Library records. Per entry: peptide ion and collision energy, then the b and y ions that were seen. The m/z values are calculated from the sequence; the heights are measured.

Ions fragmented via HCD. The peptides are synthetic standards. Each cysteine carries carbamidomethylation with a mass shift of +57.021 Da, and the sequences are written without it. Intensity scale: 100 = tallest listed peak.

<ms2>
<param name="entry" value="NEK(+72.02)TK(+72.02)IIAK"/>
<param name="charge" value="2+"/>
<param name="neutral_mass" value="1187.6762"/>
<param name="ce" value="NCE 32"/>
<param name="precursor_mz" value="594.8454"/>
<m_z>147.113 218.150 244.093 331.234 373.190 373.245 429.732 444.209 444.318 473.303 545.257 644.434 745.482 858.457 945.598</m_z>
<relInt>90 100 31 23 4 6 7 30 15 20 5 12 57 8 55</relInt>
<annotation>"y1" "y2" "b2" "y3" "b5^2" "y6^2" "b6^2" "b3" "y4" "y7^2" "b4" "y5" "y6" "b6" "y7"</annotation>
</ms2>

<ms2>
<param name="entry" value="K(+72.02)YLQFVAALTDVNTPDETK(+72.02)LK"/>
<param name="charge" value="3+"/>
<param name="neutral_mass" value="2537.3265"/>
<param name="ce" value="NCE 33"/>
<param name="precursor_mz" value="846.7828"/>
<m_z>147.113 364.187 460.313 477.271 605.329 666.338 716.862 768.409 773.404 844.441 902.483 1432.717 1545.801 1616.838 1687.875</m_z>
<relInt>32 20 38 10 2 7 2 2 4 5 4 100 27 16 10</relInt>
<annotation>"y1" "b2" "y3" "b3" "b4" "y11^2" "y12^2" "b13^2" "y13^2" "y15^2" "y7" "y12" "y13" "y14" "y15"</annotation>
</ms2>

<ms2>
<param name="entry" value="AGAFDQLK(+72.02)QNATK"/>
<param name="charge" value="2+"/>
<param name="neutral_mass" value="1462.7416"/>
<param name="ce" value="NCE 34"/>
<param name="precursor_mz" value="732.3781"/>
<m_z>129.066 147.113 200.103 248.160 319.198 347.171 433.241 462.198 501.783 561.299 590.257 632.830 703.341 761.415 874.499 903.457 1002.558 1117.585 1264.653</m_z>
<relInt>24 18 52 25 21 8 46 16 2 53 6 2 6 100 63 4 33 78 24</relInt>
<annotation>"b2" "y1" "b3" "y2" "y3" "b4" "y4" "b5" "y8^2" "y5" "b6" "y10^2" "b7" "y6" "y7" "b8" "y8" "y9" "y10"</annotation>
</ms2>